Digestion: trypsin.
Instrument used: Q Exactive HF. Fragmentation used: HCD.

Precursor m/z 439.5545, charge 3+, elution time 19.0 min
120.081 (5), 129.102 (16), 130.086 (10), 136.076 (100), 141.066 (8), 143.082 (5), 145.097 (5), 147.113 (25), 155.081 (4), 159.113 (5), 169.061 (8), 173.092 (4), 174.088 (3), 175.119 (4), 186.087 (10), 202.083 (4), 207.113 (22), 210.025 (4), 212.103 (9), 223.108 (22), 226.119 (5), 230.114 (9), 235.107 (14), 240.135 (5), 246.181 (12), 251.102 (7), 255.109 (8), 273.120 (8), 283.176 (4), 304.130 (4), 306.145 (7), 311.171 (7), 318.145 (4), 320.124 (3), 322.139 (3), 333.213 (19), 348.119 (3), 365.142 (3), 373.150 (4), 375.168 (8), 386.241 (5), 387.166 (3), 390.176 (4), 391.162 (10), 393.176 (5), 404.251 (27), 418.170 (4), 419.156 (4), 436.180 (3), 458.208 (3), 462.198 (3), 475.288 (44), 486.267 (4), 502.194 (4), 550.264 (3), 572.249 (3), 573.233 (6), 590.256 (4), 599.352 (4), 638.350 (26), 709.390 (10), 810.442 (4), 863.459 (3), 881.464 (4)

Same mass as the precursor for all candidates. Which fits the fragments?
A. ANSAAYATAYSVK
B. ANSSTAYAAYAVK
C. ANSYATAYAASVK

(C)

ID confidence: secure, 99%
Matched peaks:
y1-18 129.102
y1-17 130.086
imm Y 136.076
int AA 143.082
int AT-28 145.097
y1 147.113
int AT-18 155.081
b2-17 169.061
int AT 173.092
int NS-28 174.088
b2 186.087
int NS 202.083
int YA-28 207.113
int AAS-18 212.103
int SY-28 223.108
int AAS 230.114
int YA 235.107
y2 246.181
int SY 251.102
b3-18 255.109
b3 273.120
int SYA-18 304.130
int AYA 306.145
int SYA 322.139
y3 333.213
y4-18 386.241
int YAAS 393.176
y4 404.251
b4-18 418.170
b4-17 419.156
b4 436.180
y5 475.288
b6-18 590.256
y6 638.350
y7 709.390
y8 810.442
y9-18 863.459